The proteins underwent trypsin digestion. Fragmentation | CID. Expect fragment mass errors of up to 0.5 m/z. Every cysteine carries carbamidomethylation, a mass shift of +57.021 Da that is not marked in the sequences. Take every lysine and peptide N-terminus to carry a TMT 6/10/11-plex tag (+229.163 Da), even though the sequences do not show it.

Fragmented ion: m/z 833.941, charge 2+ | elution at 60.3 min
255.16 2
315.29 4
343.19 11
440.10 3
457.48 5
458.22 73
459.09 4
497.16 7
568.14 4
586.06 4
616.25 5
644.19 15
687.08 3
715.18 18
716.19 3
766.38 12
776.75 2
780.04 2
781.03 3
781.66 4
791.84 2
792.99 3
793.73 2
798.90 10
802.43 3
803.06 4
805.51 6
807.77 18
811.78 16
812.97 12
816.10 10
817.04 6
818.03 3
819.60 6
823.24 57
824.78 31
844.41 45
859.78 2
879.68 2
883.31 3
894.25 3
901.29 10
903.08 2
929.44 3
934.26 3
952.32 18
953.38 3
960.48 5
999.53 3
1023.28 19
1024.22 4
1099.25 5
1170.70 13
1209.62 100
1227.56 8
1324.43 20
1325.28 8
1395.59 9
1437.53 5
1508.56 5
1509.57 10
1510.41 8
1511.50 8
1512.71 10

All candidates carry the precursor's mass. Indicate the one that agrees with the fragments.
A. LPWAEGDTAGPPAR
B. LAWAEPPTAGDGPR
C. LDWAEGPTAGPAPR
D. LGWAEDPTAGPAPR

Candidate C.

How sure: 99%
Assignments: 1209.62 y12, 458.22 b2, 823.24 y9, 844.41 b5, 824.78 parent-H2O++, 1324.43 y13 or b11, 1023.28 y11, 715.18 b4, 952.32 y10, 644.19 b3, 1170.70 b9, 766.38 y8, 343.19 b1 or y3, 901.29 b6, 1395.59 b12, 1227.56 b10, 497.16 y5, 1099.25 b8, 616.25 a3, 315.29 a1, 459.09 b2 iso1, 568.14 y6, 1024.22 y11 iso1, 716.19 b4 iso1, 953.38 y10 iso1, 883.31 b6-H2O, 934.26 y10-H2O, 255.16 y2-NH3